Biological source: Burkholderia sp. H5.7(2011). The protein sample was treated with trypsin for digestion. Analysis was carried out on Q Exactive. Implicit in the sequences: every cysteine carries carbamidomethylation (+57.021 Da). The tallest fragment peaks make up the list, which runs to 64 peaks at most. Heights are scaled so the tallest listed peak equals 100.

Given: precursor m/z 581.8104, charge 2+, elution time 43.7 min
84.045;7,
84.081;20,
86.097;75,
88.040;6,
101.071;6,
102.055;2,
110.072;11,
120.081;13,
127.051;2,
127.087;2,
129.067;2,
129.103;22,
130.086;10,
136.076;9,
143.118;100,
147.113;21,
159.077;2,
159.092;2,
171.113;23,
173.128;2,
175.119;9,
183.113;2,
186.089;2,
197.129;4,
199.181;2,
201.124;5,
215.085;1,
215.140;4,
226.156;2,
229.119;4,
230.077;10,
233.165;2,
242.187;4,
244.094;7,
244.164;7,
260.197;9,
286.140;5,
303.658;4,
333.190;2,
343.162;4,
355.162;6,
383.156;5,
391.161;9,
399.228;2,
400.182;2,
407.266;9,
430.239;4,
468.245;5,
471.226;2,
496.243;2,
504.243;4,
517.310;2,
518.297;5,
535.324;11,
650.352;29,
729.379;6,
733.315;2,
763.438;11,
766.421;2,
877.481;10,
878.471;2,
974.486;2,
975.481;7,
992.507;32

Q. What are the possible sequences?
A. {"GIDNIDQFLK": "99%"}

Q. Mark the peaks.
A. y1 (147.113); y2 (260.197); y3 (407.266); y4 (535.324); y5 (650.352); y6 (763.438); y7 (877.481); y8 (992.507); b2 (171.113); b3 (286.140); b4 (400.182); y1-18 (129.103); y1-17 (130.086); y2-18 (242.187); y4-18 (517.310); y4-17 (518.297); y7-18^2 (430.239); y8-17 (975.481); b4-17 (383.156); b5-17 (496.243); a2 (143.118); internal ID-28 (201.124); internal ID (229.119); internal DN (230.077); internal DQ (244.094); internal IDN (343.162); internal DQF (391.161); internal IDQF (504.243); immonium Q-17 (84.045); immonium K-17 (84.081); immonium L/I (86.097); immonium D (88.040); immonium Q (101.071); immonium F (120.081)

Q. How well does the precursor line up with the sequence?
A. Theoretical m/z 581.8088; mass error +2.8 ppm.

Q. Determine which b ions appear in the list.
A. b2, b3 and b4.

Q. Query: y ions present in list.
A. y1, y2, y3, y4, y5, y6, y7 and y8.